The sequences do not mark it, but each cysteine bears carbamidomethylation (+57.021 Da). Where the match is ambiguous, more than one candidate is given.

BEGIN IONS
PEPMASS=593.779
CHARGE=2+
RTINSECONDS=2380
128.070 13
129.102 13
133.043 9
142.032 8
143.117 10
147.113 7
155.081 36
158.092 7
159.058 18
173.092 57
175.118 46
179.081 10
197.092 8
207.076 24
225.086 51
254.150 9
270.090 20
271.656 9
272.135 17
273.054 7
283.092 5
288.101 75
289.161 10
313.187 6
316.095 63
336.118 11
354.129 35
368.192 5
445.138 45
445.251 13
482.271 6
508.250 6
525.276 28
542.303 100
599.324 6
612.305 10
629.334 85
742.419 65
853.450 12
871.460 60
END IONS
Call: [+26.0157]-ECELSPGVNR [high, 90%]
PTMs: an acetaldehyde adduct on the N-terminus; Calculated mass: 1185.5448 Da; Explained intensity: 70%; Bond coverage: 7 of 9; From protein: Serrate RNA effector molecule homolog (SRRT, Q9BXP5); Measured neutral mass: 1185.543 Da; Stretches of unproven order: E1-C2, G7-V8
Ions assigned: 128.070: a1, 133.043: imm(C(cam)), 155.081: int PG, 158.092: y1-NH3, 175.118: y1, 254.150: int PGV, 271.656: y5++, 272.135: y2-NH3, 288.101: a2, 289.161: y2, 316.095: b2, 368.192: int PGVN, 445.138: b3, 445.251: y4, 525.276: y5-NH3, 542.303: y5, 612.305: y6-NH3, 629.334: y6, 742.419: y7, 853.450: y8-H2O, 871.460: y8

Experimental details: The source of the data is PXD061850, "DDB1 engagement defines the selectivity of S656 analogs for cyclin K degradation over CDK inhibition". Species: Homo sapiens. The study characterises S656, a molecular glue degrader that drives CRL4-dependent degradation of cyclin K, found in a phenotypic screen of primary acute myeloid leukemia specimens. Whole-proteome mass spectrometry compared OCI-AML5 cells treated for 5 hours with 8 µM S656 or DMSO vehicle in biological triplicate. Recorded for this sample: strain: OCI-AML5; material: cells. Proteins were subjected to digestion with trypsin. These are HCD spectra acquired on Q Exactive HF.